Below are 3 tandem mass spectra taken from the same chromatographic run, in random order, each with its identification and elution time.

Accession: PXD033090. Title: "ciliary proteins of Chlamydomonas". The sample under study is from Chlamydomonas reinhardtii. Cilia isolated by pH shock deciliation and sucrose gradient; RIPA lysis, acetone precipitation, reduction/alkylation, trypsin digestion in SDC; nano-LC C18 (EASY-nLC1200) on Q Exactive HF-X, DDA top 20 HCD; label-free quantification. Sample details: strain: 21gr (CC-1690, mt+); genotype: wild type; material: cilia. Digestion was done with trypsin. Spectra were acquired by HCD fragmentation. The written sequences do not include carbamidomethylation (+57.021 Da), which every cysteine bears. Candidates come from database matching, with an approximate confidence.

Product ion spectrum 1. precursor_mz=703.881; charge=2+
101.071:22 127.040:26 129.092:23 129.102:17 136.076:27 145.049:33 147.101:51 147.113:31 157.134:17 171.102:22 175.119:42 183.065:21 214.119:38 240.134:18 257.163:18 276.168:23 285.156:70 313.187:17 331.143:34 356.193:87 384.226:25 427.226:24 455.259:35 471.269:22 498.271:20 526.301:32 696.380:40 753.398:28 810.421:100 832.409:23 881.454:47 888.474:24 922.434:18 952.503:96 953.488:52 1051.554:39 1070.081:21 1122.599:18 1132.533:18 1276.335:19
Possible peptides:
* AAAAAVAAGGPGAPAAGR	secure
Interpreted peaks:
101.071 22 ?
127.040 26 ?
129.092 23 ?
129.102 17 ?
136.076 27 ?
145.049 33 ?
147.101 51 ?
147.113 31 ?
157.134 17 ?
171.102 22 ?
175.119 42 y1
183.065 21 ?
214.119 38 b3
240.134 18 int(APA)
257.163 18 a4
276.168 23 ?
285.156 70 b4
313.187 17 int(AAAV)
331.143 34 ?
356.193 87 b5
384.226 25 ?
427.226 24 ?
455.259 35 b6
471.269 22 y5
498.271 20 ?
526.301 32 b7
696.380 40 y8
753.398 28 y9
810.421 100 y10
832.409 23 ?
881.454 47 y11
888.474 24 ?
922.434 18 ?
952.503 96 y12
953.488 52 ?
1051.554 39 y13
1070.081 21 ?
1122.599 18 y14
1132.533 18 ?
1276.335 19 ?
Eluted at 22.7 min

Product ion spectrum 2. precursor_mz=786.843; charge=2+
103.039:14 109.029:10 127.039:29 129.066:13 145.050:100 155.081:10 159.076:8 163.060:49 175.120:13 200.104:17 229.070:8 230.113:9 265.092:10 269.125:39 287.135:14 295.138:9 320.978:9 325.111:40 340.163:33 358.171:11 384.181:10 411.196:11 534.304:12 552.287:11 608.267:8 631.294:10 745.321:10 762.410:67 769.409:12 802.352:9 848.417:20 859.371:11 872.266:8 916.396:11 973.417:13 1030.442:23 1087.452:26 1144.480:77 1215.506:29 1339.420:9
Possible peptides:
* GAASAAGGGGGGGGGGGGGGGGGR	probable
Interpreted peaks:
103.039 14 ?
109.029 10 ?
127.039 29 ?
129.066 13 b2
145.050 100 ?
155.081 10 ?
159.076 8 int(AS)
163.060 49 ?
175.120 13 y1
200.104 17 b3
229.070 8 ?
230.113 9 int(AAS)
265.092 10 ?
269.125 39 b4-H2O
287.135 14 b4
295.138 9 ?
320.978 9 ?
325.111 40 ?
340.163 33 b5-H2O
358.171 11 b5
384.181 10 ?
411.196 11 b6-H2O
534.304 12 ?
552.287 11 ?
608.267 8 y19++
631.294 10 y9
745.321 10 y11
762.410 67 ?
769.409 12 ?
802.352 9 y12
848.417 20 ?
859.371 11 y13
872.266 8 ?
916.396 11 y14
973.417 13 y15
1030.442 23 y16
1087.452 26 y17
1144.480 77 y18
1215.506 29 y19
1339.420 9 ?
Eluted at 2.8 min

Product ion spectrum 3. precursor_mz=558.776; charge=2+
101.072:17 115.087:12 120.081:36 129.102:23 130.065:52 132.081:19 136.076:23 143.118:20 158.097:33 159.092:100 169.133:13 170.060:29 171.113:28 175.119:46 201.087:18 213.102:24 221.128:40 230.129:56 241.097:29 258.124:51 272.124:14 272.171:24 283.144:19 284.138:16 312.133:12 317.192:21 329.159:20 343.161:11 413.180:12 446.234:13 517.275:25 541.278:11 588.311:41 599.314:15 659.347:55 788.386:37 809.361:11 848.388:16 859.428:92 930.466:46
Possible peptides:
* WAAEAAAEAAR	secure
Interpreted peaks:
101.072 17 ?
115.087 12 ?
120.081 36 ?
129.102 23 ?
130.065 52 ?
132.081 19 ?
136.076 23 ?
143.118 20 ?
158.097 33 ?
159.092 100 immonium W
169.133 13 ?
170.060 29 ?
171.113 28 ?
175.119 46 y1
201.087 18 int(AE)
213.102 24 ?
221.128 40 ?
230.129 56 a2
241.097 29 ?
258.124 51 b2
272.124 14 int(AAE)
272.171 24 ?
283.144 19 ?
284.138 16 ?
312.133 12 ?
317.192 21 y3
329.159 20 b3
343.161 11 int(AAEA)
413.180 12 ?
446.234 13 y4
517.275 25 y5
541.278 11 ?
588.311 41 y6
599.314 15 ?
659.347 55 y7
788.386 37 y8
809.361 11 ?
848.388 16 ?
859.428 92 y9
930.466 46 y10
Eluted at 32.3 min